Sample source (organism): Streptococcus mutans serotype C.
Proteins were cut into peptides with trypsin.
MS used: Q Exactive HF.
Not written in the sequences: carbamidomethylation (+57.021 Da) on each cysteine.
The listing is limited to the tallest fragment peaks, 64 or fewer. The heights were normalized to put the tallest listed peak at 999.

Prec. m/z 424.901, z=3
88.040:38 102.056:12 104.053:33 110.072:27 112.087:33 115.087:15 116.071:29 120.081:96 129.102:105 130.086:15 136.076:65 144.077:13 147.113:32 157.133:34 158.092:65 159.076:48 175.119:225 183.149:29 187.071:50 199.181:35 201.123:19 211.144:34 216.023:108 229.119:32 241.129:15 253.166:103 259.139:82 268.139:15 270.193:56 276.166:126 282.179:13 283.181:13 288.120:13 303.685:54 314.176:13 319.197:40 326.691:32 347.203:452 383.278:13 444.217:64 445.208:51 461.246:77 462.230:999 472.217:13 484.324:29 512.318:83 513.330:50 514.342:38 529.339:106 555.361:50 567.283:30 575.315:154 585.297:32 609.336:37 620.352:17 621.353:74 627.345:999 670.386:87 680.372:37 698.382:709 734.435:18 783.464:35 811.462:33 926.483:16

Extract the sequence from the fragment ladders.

Precursor at m/z 424.901 and 3+, hence neutral mass 1271.681 Da.

y ladder from the C-terminus, baseline water + proton = 19.018:
y1 175.119: +156.101 = R
y2 276.166: +101.047 = T
y3 347.203: +71.037 = A
y4 462.230: +115.027 = a gap consistent with D
y5 575.315: +113.085 = L/I
Difference between MH+ and the last y ion: 697.37 = a stretch of undetermined residues

For the b series, read from the N-terminus and start from a proton (1.007):
b2 270.193: +269.186 = a gap consistent with L/I + R
b3 383.278: +113.085 = L/I
b4 512.318: +129.040 = E
b5 627.345: +115.027 = D
b6 698.382: +71.037 = A
b7 811.462: +113.080 = L/I

Partial sequence: [269.186 Da]LEDAL[115.027 Da]ATR. Leu and Ile weigh the same, so both are written L.

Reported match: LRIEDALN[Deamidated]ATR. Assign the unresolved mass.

- LR: calculated 269.185, observed 269.186
- N[Deamidated]: calculated 115.027, observed 115.027
The whole peptide comes to 1271.683 Da, against 1271.681 measured.

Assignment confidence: confident, 99%
Peaks accounted for: 88.040 (Imm-D), 102.056 (Imm-E), 112.087 (Imm-R-NH3), 158.092 (y1-NH3), 159.076 (internal DA-CO), 175.119 (y1), 187.071 (internal DA), 201.123 (internal LN[Deamidated]-CO), 229.119 (internal LN[Deamidated]), 253.166 (b2-NH3), 259.139 (y2-NH3), 270.193 (b2), 276.166 (y2), 288.120 (internal N[Deamidated]AT), 314.176 (b5++), 347.203 (y3), 383.278 (b3), 444.217 (y4-H2O), 445.208 (y4-NH3), 462.230 (y4), 484.324 (a4), 512.318 (b4), 575.315 (y5), 609.336 (b5-H2O), 627.345 (b5), 670.386 (a6), 680.372 (b6-H2O), 698.382 (b6), 811.462 (b7)